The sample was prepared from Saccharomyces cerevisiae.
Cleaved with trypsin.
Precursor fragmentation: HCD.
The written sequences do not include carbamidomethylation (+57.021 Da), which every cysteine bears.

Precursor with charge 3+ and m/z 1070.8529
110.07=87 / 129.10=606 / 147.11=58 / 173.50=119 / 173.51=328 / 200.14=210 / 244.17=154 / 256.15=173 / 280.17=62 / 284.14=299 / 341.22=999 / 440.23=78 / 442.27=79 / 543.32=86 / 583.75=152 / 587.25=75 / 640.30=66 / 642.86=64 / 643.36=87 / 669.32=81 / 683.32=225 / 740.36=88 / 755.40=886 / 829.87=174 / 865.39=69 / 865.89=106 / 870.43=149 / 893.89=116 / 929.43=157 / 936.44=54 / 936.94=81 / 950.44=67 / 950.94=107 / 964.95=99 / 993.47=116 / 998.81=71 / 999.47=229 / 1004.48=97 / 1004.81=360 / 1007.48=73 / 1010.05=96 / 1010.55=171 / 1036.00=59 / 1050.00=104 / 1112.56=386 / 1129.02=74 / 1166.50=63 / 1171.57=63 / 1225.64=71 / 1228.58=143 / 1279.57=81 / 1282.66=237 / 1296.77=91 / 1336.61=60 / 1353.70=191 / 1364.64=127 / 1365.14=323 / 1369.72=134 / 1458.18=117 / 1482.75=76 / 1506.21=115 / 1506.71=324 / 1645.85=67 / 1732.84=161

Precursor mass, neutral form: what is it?
Mass (neutral) 3209.537 Da, computed as (m/z − 1.00728) × 3.

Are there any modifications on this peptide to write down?
No reportable modification.

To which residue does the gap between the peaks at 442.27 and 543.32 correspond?
That is a gap of 101.05, so it matches threonine (T) (residue mass 101.05).

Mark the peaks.
mz,ion
110.07,H immonium
129.10,y1-H2O
147.11,y1
200.14,b2
244.17,y2
256.15,int PW-CO
280.17,b3-NH3
284.14,int PW
341.22,y3
442.27,y4
543.32,y5
587.25,int PWSTD
683.32,b12++
755.40,y7
870.43,y8
929.43,b16++
964.95,b17++
993.47,b18++
999.47,y9
1004.48,y27+++
1050.00,b19++
1112.56,y10
1225.64,y11
1228.58,b11
1282.66,y12
1353.70,y13
1364.64,y25++
1365.14,y25++ 13C
1482.75,y14
1506.21,y27++
1506.71,y27++ 13C
1732.84,y16

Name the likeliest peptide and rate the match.
- AKPWSTDENQAHISYEAGILEDPDTTPPK [0.99]